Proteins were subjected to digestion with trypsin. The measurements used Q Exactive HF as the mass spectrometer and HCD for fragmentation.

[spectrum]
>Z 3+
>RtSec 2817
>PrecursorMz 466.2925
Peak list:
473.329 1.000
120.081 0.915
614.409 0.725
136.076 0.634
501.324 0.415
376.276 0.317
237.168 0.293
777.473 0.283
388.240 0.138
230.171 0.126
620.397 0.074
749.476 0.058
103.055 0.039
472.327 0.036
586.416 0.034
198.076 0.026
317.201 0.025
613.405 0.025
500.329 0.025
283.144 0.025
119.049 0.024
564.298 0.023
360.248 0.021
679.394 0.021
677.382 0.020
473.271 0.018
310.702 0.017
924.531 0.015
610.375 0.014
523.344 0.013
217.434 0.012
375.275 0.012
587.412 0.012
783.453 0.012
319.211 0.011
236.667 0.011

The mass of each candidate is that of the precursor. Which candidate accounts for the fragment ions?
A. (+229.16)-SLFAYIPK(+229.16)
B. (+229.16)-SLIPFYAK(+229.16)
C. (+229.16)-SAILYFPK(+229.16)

C ((+229.16)-SAILYFPK(+229.16)). For the b and y ions, the match counts are 7 for A, 3 for B and 12 for C.

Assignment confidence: confident
Peak assignments: y2 = 473.33, imm(F) = 120.08, b4 = 614.41, imm(Y) = 136.08, b3 = 501.32, y1 = 376.28, y2^2 = 237.17, b5 = 777.47, b2 = 388.24, tag ion = 230.17, y3 = 620.40, a5 = 749.48, a4 = 586.42, b1 = 317.20, a2 = 360.25, y3^2 = 310.70, b6 = 924.53, y4 = 783.45